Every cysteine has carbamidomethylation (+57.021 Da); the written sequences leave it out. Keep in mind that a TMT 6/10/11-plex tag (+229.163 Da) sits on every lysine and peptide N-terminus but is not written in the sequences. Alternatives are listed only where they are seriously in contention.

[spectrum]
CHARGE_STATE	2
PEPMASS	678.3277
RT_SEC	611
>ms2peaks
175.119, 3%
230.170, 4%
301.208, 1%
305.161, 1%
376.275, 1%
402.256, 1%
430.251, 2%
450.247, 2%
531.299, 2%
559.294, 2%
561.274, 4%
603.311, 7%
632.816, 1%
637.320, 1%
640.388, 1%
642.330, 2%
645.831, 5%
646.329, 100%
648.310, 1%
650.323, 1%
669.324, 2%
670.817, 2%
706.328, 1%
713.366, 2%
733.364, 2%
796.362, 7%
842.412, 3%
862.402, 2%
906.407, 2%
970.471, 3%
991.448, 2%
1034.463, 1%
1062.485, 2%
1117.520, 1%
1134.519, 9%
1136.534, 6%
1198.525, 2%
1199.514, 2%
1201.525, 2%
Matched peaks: 175.119: y1 +R, 450.247: y3 +QF, 650.323: y5 +AE, 301.208: b1 +A, 430.251: b2 +E, 559.294: b3 +E, 706.328: b4 +M[Oxidation], 906.407: b6 +AE, 1034.463: b7 +Q, 305.161: y2-NH3, 561.274: y4-H2O, 733.364: y6-CH4SO, 862.402: y7-CH4SO, 991.448: y8-CH4SO, 642.330: b4-CH4SO, 713.366: b5-CH4SO, 842.412: b6-CH4SO, 970.471: b7-CH4SO, 402.256: a2, 531.299: a3, 646.329: parent-CH4SO²⁺, 669.324: parent-H2O²⁺, 230.170: tag ion
Top hit: AEEM[Oxidation]AEQFR (prob. 90%)
Mods: oxidation on M4 | Elemental formula: C54[13C]4H91N14[15N]O20S | Calculated mass: 1354.6390 Da | Precursor error: +1.4 ppm | Bond coverage: 7 of 8 | Protein: Ribosomal protein S1 homologue (S1, Q70DX8) | Residues: 399-407 | Species: Chlamydomonas reinhardtii

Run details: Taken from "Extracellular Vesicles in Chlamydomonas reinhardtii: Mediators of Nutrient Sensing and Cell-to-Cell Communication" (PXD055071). Source species: Chlamydomonas reinhardtii. The sample: material: extracellular vesicles from culture medium. The enzyme used for digestion was trypsin. Spectra were acquired by HCD fragmentation; the instrument was Orbitrap Fusion.